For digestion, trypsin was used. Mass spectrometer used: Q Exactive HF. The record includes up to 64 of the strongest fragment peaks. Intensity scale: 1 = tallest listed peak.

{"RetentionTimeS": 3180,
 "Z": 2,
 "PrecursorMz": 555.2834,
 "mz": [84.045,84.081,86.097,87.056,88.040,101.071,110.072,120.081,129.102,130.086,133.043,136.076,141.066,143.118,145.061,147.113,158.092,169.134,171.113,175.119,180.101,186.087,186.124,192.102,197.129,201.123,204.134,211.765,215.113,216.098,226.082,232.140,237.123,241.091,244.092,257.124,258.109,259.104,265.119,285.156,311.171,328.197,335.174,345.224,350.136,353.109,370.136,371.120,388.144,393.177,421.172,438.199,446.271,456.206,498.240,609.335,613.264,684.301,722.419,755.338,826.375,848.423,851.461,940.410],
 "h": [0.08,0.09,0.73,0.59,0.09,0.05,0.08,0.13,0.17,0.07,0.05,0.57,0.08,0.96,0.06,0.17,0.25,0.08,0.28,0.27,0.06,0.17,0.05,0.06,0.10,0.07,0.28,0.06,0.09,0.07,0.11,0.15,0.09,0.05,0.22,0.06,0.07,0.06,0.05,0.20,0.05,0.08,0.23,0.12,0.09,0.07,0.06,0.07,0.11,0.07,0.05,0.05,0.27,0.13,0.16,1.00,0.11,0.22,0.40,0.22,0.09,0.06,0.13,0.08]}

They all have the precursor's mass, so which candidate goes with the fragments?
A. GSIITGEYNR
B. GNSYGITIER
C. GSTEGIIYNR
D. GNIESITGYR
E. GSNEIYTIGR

E, that is, GSNEIYTIGR.

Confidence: 99%
Fragment annotation: imm(E-H2O) (84.045), imm(L/I) (86.097), imm(N) (87.056), imm(Y) (136.076), internal-IG-CO (143.118), b2 (145.061), y1-NH3 (158.092), internal-IG (171.113), y1 (175.119), y2-NH3 (215.113), internal-NE-CO (216.098), internal-NE-H2O (226.082), y2 (232.140), internal-YT-CO (237.123), b3-H2O (241.091), internal-NE (244.092), b3 (259.104), internal-YT (265.119), y3-NH3 (328.197), y3 (345.224), b4-H2O (370.136), b4-NH3 (371.120), b4 (388.144), y4 (446.271), y5 (609.335), y6 (722.419), y7 (851.461)